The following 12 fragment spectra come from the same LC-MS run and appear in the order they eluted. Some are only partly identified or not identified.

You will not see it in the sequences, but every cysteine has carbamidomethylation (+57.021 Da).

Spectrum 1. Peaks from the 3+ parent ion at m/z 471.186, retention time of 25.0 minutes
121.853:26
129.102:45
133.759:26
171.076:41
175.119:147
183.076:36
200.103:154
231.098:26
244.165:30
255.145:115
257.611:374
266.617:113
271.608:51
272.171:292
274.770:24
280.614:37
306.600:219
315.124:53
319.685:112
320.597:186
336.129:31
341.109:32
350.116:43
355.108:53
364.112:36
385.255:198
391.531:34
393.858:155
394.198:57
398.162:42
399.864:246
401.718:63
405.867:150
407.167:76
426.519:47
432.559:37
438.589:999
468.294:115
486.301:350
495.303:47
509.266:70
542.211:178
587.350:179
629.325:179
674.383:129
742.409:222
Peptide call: S[+79.9663]EHS[+79.9663]HSTTLPR, probability 98%
Cleavages seen: 6 of 10 | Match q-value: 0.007 | Protein match: Integrin beta-4 (ITGB4, P16144) | Location: 1498-1508 | Stretches of unproven order: S1-H5
Fragment annotation: 175.119 y1, 255.145 y2-NH3, 272.171 y2, 320.597 b5-H3PO4++, 336.129 b3-H3PO4, 364.112 b6-H3PO4++, 385.255 y3, 468.294 y4-H2O, 486.301 y4, 509.266 y9-H3PO4++, 587.350 y5, 674.383 y6

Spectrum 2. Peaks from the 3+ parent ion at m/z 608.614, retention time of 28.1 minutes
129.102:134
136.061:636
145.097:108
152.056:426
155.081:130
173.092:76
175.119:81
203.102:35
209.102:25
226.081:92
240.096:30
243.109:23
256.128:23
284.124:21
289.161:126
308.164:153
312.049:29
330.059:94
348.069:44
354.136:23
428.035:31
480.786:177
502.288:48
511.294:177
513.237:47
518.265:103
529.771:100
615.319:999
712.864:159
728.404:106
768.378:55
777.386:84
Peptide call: ATEGQGS[+79.9663]EQKIPGATNR, probability 90%
Cleavages seen: 6 of 16 | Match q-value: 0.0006 | Protein match: Antithrombin-III (SERPINC1, P41361) | Location: 63-79 | Stretches of unproven order: A1-T2, E3-K10, G13-T15
Fragment annotation: 145.097 a2, 155.081 b2-H2O, 173.092 b2, 175.119 y1, 243.109 int(GQG), 284.124 b3-H2O, 289.161 y2, 308.164 y6++, 518.265 y5, 615.319 y6, 712.864 y14-H3PO4++, 728.404 y7, 777.386 y15-H3PO4++

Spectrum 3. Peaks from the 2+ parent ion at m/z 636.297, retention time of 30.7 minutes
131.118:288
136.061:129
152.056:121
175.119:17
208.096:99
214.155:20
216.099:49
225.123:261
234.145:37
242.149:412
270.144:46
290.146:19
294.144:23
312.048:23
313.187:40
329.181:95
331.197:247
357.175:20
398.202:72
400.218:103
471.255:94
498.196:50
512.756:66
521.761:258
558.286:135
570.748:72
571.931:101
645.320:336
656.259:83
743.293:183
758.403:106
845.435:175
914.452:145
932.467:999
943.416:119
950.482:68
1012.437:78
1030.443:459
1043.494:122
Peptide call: IQSSLSSAS[+79.9663]PSK, probability 99%
Cleavages seen: 7 of 11 | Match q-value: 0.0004 | Protein match: ORC ubiquitin ligase 1 (OBI1, Q5W0B1) | Location: 711-722 | Stretches of unproven order: I1-Q2, S4-L5, S7-A8, S11-K12
Fragment annotation: 214.155 a2, 216.099 int(QS), 225.123 b2-NH3, 234.145 y2, 242.149 b2, 313.187 y3-H2O, 329.181 b3, 331.197 y3, 398.202 b4-H2O, 400.218 y4-H3PO4, 471.255 y5-H3PO4, 498.196 y4, 558.286 y6-H3PO4, 570.748 y11-H2O++, 645.320 y7-H3PO4, 656.259 y6, 743.293 y7, 758.403 y8-H3PO4, 845.435 y9-H3PO4, 932.467 y10-H3PO4, 943.416 y9, 1012.437 y10-H2O, 1030.443 y10

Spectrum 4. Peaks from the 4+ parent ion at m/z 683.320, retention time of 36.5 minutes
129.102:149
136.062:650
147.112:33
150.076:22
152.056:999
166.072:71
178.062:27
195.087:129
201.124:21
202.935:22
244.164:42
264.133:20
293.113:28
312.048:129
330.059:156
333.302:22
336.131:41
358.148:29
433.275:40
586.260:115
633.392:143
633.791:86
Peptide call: GHYEVTGSDDETGKLQGS[+79.9663]GVSLASKK, probability 25% / GHYEVTGS[+79.9663]DDETGKLQGSGVSLASKK, probability 15% / GHYEVTGSDDET[+79.9663]GKLQGSGVSLASKK, probability 10% / GHYEVT[+79.9663]GSDDETGKLQGSGVSLASKK, probability 5% / something unlisted, probability 45%
The doubt is over which residue is modified.
Fragment annotation, taking the likeliest candidate: 129.102 y1-H2O, 147.112 y1, 195.087 b2, 358.148 b3, 433.275 y4, 586.260 b5, 633.392 y6

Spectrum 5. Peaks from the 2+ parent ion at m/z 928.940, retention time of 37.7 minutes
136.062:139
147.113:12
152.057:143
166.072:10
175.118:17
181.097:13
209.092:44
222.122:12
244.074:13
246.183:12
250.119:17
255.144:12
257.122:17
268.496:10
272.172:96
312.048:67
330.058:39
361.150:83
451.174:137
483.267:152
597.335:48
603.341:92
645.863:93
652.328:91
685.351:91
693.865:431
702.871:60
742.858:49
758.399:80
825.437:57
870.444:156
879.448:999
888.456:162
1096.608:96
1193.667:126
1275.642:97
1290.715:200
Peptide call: QPCT[+79.9663]PPPQLQQQQVK, probability 90%
Cleavages seen: 5 of 14 | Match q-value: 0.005 | Protein match: Cornifin-B (SPRR1B, P22528) | Location: 8-22 | Stretches of unproven order: Q1-T4, P7-Q13
Fragment annotation: 147.113 y1, 209.092 b2-NH3, 246.183 y2, 597.335 y10++, 645.863 y11++, 1096.608 y9, 1193.667 y10, 1290.715 y11

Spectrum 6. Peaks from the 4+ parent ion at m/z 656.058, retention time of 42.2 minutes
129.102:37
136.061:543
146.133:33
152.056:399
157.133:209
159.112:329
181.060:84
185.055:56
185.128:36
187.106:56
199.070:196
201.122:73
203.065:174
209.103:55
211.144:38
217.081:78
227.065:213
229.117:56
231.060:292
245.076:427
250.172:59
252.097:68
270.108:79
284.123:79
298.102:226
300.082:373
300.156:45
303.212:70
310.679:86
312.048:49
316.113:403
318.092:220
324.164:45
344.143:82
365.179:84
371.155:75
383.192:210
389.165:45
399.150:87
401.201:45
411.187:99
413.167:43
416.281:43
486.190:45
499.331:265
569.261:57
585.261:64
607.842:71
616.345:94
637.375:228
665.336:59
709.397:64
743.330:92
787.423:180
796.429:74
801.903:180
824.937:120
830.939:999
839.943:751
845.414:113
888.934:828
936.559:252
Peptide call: EDALDDSVSSSSVHASPLASS[+79.9663]PVRK, probability 50% / EDALDDSVSSSSVHASPLAS[+79.9663]SPVRK, probability 20% / EDALDDSVSSSSVHAS[+79.9663]PLASSPVRK, probability 15%
The doubt is over which residue is modified.
Fragment annotation, taking the likeliest candidate: 129.102 y1-H2O, 157.133 int(AL-CO), 159.112 int(SV-CO), 185.055 int(DS-H2O), 185.128 int(AL), 187.106 int(SV), 201.122 int(LD-CO), 203.065 int(DS), 209.103 int(HA), 211.144 int(PL), 217.081 a2, 227.065 b2-H2O, 229.117 int(LD), 231.060 int(DD), 245.076 b2, 250.172 y4++, 298.102 b3-H2O, 300.082 int(DDS-H2O), 300.156 int(DAL), 303.212 y2, 316.113 b3, 318.092 int(DDS), 324.164 int(SVH), 344.143 int(LDD), 389.165 int(DSVS), 411.187 b4-H2O, 499.331 y4, 616.345 y12-H3PO4++, 665.336 y12++, 709.397 y14-H3PO4++, 796.429 y16-H3PO4++, 801.903 y15++, 839.943 y17-H3PO4++, 845.414 y16++, 888.934 y17++, 936.559 y9-H3PO4

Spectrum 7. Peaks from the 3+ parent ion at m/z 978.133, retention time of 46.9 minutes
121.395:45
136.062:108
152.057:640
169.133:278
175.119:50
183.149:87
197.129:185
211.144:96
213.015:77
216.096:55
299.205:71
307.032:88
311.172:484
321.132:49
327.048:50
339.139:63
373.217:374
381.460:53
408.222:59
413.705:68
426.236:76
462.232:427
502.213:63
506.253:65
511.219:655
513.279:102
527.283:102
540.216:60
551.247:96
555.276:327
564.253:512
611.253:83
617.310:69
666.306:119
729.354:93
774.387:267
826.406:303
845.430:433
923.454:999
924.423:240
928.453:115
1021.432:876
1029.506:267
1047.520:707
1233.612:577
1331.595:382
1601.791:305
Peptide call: HGGSPQPLATTPLSQEPVNPPSEAS[+79.9663]PTR, probability 90%
Cleavages seen: 11 of 27 | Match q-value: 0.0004 | Protein match: Serine/arginine repetitive matrix protein 2 (SRRM2, Q9UQ35) | Location: 374-401 | Stretches of unproven order: H1-S4, P5-Q6, P7-L8, P12-E16, P17-N19, P20-E23, P26-T27
Fragment annotation: 169.133 int(PV-CO), 175.119 y1, 183.149 int(PL-CO), 197.129 int(PV), 211.144 int(PL), 216.096 int(SQ), 311.172 int(PVN), 321.132 b4-H2O, 339.139 b4, 373.217 y3, 408.222 int(PVNP), 413.705 y8-H3PO4++, 426.236 int(PLSQ), 462.232 y9-H3PO4++, 502.213 y9-H2O++, 511.219 y9++, 513.279 y5-H3PO4, 540.216 y4, 555.276 int(PLSQE), 564.253 b6, 611.253 y5, 617.310 y12-H3PO4++, 666.306 y12++, 729.354 y7-H3PO4, 774.387 b8, 826.406 y8-H3PO4, 845.430 b9, 923.454 y9-H3PO4, 928.453 b10-H2O, 1021.432 y9, 1029.506 b11-H2O, 1047.520 b11, 1233.612 y12-H3PO4, 1331.595 y12, 1601.791 b16

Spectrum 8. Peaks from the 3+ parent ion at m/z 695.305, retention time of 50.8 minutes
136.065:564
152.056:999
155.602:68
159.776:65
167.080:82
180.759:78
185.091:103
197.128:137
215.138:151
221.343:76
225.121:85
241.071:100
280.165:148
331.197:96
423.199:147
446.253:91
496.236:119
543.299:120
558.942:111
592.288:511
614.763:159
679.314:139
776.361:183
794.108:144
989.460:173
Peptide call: ELDPSLVSANDS[+79.9663]PSGMQTR, probability 55% / something unlisted, probability 45%
Fragment annotation: 215.138 a2, 225.121 b2-H2O, 423.199 y8-H3PO4++, 592.288 y5, 679.314 y6, 776.361 y7

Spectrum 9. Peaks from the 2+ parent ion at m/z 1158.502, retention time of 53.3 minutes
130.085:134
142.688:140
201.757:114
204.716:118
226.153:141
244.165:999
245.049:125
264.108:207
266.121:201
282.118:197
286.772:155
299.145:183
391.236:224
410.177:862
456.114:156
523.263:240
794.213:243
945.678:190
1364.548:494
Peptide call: GSHQISLDNPDY[+79.9663]QQDFFPK, probability 85% / something unlisted, probability 15%
Cleavages seen: 6 of 18 | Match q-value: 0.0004 | Protein match: Epidermal growth factor receptor (EGFR, P00533) | Location: 1161-1179 | Stretches of unproven order: G1-H3, S6-N9, P10-F16, P18-K19
Fragment annotation: 130.085 y1-NH3, 226.153 y2-H2O, 244.165 y2, 264.108 b3-H2O, 282.118 b3, 391.236 y3, 410.177 b4, 456.114 int(PDY[+79.9663]), 523.263 b5, 1364.548 y10

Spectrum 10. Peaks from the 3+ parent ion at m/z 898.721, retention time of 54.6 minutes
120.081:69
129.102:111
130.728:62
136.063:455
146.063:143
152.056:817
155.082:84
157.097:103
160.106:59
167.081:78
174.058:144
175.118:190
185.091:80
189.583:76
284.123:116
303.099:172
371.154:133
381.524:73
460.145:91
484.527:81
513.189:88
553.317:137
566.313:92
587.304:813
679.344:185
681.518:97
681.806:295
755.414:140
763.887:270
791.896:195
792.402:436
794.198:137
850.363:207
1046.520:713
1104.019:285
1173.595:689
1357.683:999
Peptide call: [+42.0106]-MESPGESGAGS[+79.9663]PGAPSPSSFTTGHLAR, probability 70% / [+42.0106]-MESPGES[+79.9663]GAGSPGAPSPSSFTTGHLAR, probability 15% / something unlisted, probability 15%
The doubt is over which residue is modified.
Protein match: Ras and Rab interactor 1 (RIN1, Q13671) | Location: 1-27
Fragment annotation, taking the likeliest candidate: 120.081 imm. F, 146.063 a1, 155.082 int(PG), 157.097 int(SP-CO), 167.081 int(SP-H2O), 174.058 b1, 175.118 y1, 185.091 int(SP), 284.123 int(PGE), 303.099 b2, 371.154 int(ESPG), 553.317 y5, 587.304 y11++, 679.344 y13++, 755.414 y7, 791.896 y16++, 1104.019 y24-H3PO4++, 1173.595 y11, 1357.683 y13

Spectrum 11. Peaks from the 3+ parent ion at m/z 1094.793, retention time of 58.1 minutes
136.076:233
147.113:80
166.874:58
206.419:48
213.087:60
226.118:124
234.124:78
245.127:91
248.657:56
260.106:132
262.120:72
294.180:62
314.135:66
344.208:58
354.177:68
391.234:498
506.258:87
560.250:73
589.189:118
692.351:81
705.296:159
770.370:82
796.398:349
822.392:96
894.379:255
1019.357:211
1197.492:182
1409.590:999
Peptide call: MQES[+79.9663]PKLPQQSYNFDPDTCDESVDPFK, probability 90%
Cleavages seen: 10 of 26 | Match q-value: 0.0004 | Protein match: Transforming acidic coiled-coil-containing protein 2 (TACC2, O95359) | Location: 2356-2382 | Stretches of unproven order: M1-Q2, E3-L7, P8-Q9, Q10-D15, P16-D17, T18-E21, S22-V23
Fragment annotation: 136.076 imm. Y, 147.113 y1, 213.087 int(DP), 226.118 int(PQ), 234.124 int(NF-CO), 245.127 int(PF), 260.106 b2, 262.120 int(NF), 294.180 y2, 314.135 int(PDT), 354.177 int(PQQ), 391.234 y3, 506.258 y4, 560.250 b9++, 589.189 int(PDTCD), 692.351 y6, 705.296 y12++, 796.398 b7-H3PO4, 894.379 b7, 1197.492 y10, 1409.590 y12

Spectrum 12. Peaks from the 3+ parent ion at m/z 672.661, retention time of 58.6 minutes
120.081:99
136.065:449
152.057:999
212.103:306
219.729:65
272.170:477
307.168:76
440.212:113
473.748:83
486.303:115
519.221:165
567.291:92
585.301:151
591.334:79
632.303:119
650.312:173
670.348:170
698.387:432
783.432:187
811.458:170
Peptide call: IS[+79.9663]VFREGNAYTLAGGQPR, probability 45% / ES[+79.9663]ASPTIPNLDLLEAHTK, probability 15% / ISVFREGNAY[+79.9663]TLAGGQPR, probability 10% / ISVFREGNAYT[+79.9663]LAGGQPR, probability 5% / something unlisted, probability 25%
Fragment annotation, taking the likeliest candidate: 120.081 imm. F, 272.170 y2, 519.221 b9-NH3++, 585.301 y6, 698.387 y7

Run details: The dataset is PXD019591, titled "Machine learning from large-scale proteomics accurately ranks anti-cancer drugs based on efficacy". The sample was taken from Homo sapiens. Proteomic and phosphoproteomic profiling of a panel of AML, esophageal and hepatocellular carcinoma cell lines, each grown in three independent cultures, to train a machine learning model that ranks anti-cancer drugs by efficacy. Runs are basal profiles without drug treatment. Urea lysis, trypsin digestion, Oasis HLB desalting, TiO2 phosphopeptide enrichment; LC-MS/MS on Dionex UltiMate 3000 with Q Exactive Plus, 60 min gradient, data-dependent HCD acquisition. Sample details: material: cancer cell line. Digestion enzyme: trypsin. Spectrometer: Q Exactive Plus.